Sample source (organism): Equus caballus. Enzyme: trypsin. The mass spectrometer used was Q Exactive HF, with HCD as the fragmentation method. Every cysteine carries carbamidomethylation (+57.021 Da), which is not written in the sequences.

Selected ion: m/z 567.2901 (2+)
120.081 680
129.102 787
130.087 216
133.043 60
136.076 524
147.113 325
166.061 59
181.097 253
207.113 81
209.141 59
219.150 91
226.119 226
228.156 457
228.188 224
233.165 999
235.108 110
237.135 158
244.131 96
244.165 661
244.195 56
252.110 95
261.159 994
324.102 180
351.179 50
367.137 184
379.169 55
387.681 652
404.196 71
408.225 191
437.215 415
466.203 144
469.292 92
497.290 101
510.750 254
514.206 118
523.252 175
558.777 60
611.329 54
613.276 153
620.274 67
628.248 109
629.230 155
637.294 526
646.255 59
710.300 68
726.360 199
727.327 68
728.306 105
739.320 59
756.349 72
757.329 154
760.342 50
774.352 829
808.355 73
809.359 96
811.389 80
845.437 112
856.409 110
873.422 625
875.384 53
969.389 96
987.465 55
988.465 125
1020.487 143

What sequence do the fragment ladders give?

Neutral mass 1132.566 Da (precursor m/z 567.2901, 2+).

y ions read from the C-terminal end; the starting point is water plus a proton (19.018):
y1 147.113: +128.095 = K
y3 408.225: +261.112 = a gap that may be F + N (this step gives no order)
y4 523.252: +115.027 = D
y5 637.294: +114.042 = N
y6 774.352: +137.058 = H
y8 1020.487: +246.135 = a gap that may be F + V (this step gives no order)
From: last y ion; to: whole peptide (MH+); difference: 113.09 = L/I

b ladder (N-terminus first), start = proton (1.007):
b2 261.159: +260.152 = a gap that may be F + L/I (this step gives no order)
b4 497.290: +236.131 = a gap that may be H + V (this step gives no order)
b5 611.329: +114.039 = N
b6 726.360: +115.031 = D
b7 873.422: +147.062 = F
b8 987.465: +114.043 = N
Difference between MH+ less water and the last b ion: 128.10 = K

Between the cleavages of b 261.159 and y 1020.487, by the precursor mass: 147.07 = F
Between the cleavages of b 261.159 and y 774.352, by the precursor mass: 99.07 = V

Peptide matched to the spectrum: LFVHNDFNK, computed mass 1132.567 Da. Telling L from I takes more than these masses.

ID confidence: near certain, 99%
Labelled peaks:
m/z 233.165: a2
m/z 261.159: b2
m/z 774.352: y6
m/z 129.102: y1-H2O
m/z 120.081: imm(F)
m/z 387.681: y6 2+
m/z 873.422: b7
m/z 637.294: y5
m/z 437.215: b7 2+
m/z 147.113: y1
m/z 510.750: y8 2+
m/z 130.087: y1-NH3
m/z 726.360: b6
m/z 408.225: y3
m/z 367.137: internal-HND
m/z 523.252: y4
m/z 237.135: internal-VH
m/z 757.329: y6-NH3
m/z 466.203: internal-VHND
m/z 1020.487: y8
m/z 514.206: internal-HNDF
m/z 856.409: b7-NH3
m/z 497.290: b4
m/z 244.131: y2-NH3
m/z 252.110: internal-HN
m/z 469.292: a4
m/z 756.349: y6-H2O
m/z 620.274: y5-NH3
m/z 558.777: p-NH3 2+
m/z 209.141: internal-VH-CO
m/z 987.465: b8
m/z 379.169: y6-NH3 2+
m/z 611.329: b5
m/z 351.179: internal-VHN